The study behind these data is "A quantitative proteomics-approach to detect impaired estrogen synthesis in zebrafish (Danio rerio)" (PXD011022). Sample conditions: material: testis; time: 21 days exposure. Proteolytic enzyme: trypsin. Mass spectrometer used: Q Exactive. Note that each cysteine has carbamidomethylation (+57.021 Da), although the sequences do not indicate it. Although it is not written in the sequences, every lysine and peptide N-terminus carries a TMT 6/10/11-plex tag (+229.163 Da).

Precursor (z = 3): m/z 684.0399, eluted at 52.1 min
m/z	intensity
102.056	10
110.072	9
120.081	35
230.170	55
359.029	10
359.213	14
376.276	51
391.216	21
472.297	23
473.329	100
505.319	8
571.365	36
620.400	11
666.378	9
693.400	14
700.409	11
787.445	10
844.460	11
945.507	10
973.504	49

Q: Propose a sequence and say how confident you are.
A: ELVESGELENTFPK
Certainty: 99%
Also possible: none

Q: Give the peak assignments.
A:
376.28 → y1
473.33 → y2
620.40 → y3
359.21 → b1
472.30 → b2
571.37 → b3
700.41 → b4
787.45 → b5
844.46 → b6
973.50 → b7
945.51 → a7
102.06 → immonium E
120.08 → immonium F
230.17 → whole tag

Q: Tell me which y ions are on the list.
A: y1, y2 and y3.

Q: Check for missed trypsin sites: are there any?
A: No, none.

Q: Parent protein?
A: Glutaredoxin 3 (glrx3, Q5XJ54), residues 209 to 222.